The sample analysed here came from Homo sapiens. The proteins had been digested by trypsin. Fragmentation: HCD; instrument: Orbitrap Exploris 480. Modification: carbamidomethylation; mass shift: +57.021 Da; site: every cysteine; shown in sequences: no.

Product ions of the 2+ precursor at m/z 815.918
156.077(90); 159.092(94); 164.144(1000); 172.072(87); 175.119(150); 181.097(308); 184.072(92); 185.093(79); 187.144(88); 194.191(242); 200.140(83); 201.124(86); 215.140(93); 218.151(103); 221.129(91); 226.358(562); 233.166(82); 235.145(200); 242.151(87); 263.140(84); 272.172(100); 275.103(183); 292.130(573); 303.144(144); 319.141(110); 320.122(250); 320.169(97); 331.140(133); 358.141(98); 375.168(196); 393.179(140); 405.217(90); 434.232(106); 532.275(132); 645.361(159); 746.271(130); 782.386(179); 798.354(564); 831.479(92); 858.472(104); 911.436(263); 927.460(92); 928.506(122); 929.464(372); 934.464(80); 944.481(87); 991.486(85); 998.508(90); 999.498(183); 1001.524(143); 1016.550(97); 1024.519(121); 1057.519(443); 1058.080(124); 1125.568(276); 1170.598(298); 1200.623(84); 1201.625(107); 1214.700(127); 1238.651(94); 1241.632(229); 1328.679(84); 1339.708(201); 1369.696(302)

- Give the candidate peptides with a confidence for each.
  #1 YQTITILPMEMYK: confident

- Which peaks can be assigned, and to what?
  y_6 798.354
y_7 911.436
y_8 1024.519
y_9 1125.568
y_10 1238.651
y_11 1339.708
b_2 292.130
b_3 393.179
b_2-NH3 275.103
b_3-H2O 375.168
internal PME 358.141
Likely co-fragmented peptide: VYGAALQFYEAFPR (2+, m/z 816.42): y_1 175.119, b_2 263.140, y_2 272.172, y_6 782.386, y_9 1170.598, y_10 1241.632, y_12 1369.696